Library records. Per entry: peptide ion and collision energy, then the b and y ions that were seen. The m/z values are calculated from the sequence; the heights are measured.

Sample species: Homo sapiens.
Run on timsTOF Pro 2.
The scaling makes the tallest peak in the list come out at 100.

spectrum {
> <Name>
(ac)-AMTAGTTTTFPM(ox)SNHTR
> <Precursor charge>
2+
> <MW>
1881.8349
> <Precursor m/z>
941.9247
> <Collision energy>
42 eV
M/Z | Relative | annotation
417.1802 | 100.0 | b_4
614.3005 | 60.9 | y_5
761.3359 | 56.5 | y_6
858.3887 | 94.2 | y_7
1207.5525 | 43.5 | y_10
1308.6001 | 15.9 | y_11
}

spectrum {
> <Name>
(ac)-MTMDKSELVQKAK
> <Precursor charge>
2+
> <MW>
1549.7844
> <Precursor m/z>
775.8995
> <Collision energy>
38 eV
M/Z | Relative | annotation
275.1060 | 83.5 | b_2
474.3035 | 74.0 | y_4
686.4559 | 41.1 | y_6
815.4985 | 61.6 | y_7
902.5306 | 100.0 | y_8
978.4271 | 31.5 | b_8
1030.6255 | 28.8 | y_9
}

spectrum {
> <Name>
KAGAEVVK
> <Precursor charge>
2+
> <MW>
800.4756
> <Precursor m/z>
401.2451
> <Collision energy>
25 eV
M/Z | Relative | annotation
200.1394 | 48.4 | b_2
246.1812 | 23.7 | y_2
257.1608 | 19.5 | b_3
345.2496 | 17.2 | y_3
457.2405 | 32.1 | b_5
474.2922 | 34.9 | y_4
545.3293 | 54.0 | y_5
556.3090 | 24.6 | b_6
602.3508 | 49.8 | y_6
655.3774 | 27.4 | b_7
673.3879 | 100.0 | y_7
}

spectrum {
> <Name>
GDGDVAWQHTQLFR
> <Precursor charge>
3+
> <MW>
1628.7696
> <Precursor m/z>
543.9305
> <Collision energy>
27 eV
M/Z | Relative | annotation
230.0771 | 24.0 | b_3
322.1874 | 31.5 | y_2
345.1041 | 29.8 | b_4
401.2219 | 30.5 | y_6++
444.1725 | 29.4 | b_5
465.2512 | 21.9 | y_7++
515.2096 | 18.3 | b_6
558.2909 | 39.8 | y_8++
563.3300 | 15.4 | y_4
593.8094 | 100.0 | y_9++
598.2599 | 7.9 | b_11++
643.3436 | 40.9 | y_10++
664.3777 | 25.8 | y_5
700.8571 | 7.2 | y_11++
701.2889 | 20.8 | b_7
728.3362 | 24.4 | b_13++
729.3679 | 21.5 | y_12++
801.4366 | 23.3 | y_6
929.4952 | 22.6 | y_7
966.4064 | 7.9 | b_9
1067.4541 | 3.6 | b_10
1115.5745 | 17.6 | y_8
}